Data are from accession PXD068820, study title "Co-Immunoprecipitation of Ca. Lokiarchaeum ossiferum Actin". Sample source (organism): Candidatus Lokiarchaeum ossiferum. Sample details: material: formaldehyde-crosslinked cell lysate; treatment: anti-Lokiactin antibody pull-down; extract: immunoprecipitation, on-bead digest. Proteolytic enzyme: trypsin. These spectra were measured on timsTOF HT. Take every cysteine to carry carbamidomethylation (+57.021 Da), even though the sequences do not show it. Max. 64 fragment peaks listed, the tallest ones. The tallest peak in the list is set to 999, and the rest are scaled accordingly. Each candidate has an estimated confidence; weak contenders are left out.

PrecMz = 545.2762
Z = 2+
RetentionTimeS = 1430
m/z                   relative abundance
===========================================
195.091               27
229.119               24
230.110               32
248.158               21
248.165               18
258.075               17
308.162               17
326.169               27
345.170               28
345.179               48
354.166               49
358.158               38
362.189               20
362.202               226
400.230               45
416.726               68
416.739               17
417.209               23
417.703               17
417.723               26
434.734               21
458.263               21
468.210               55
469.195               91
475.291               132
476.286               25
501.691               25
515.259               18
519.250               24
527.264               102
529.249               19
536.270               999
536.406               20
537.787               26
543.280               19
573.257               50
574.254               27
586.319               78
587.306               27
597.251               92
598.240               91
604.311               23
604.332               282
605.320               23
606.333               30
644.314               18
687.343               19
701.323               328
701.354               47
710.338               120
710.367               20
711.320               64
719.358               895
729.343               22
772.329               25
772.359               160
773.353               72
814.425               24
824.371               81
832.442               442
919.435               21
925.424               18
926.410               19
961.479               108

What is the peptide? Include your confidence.
QEIDEINTK
Assignment confidence: very strong
Could also be: none close

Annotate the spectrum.
ion	m/z
internal ID	229.12
a2	230.11
y2	248.16
y3-17	345.18
b3-17	354.17
y3	362.20
y7^2+	416.73
y4-17	458.26
b4-18	468.21
b4-17	469.20
y4	475.29
parent-18^2+	536.27
y5-18	586.32
y5-17	587.31
b5-18	597.25
b5-17	598.24
y5	604.33
y6-18	701.35
b6-18	710.34
b6-17	711.32
y6	719.36
y7-18	814.43
b7-18	824.37
y7	832.44
b8-18	925.42
b8-17	926.41
y8	961.48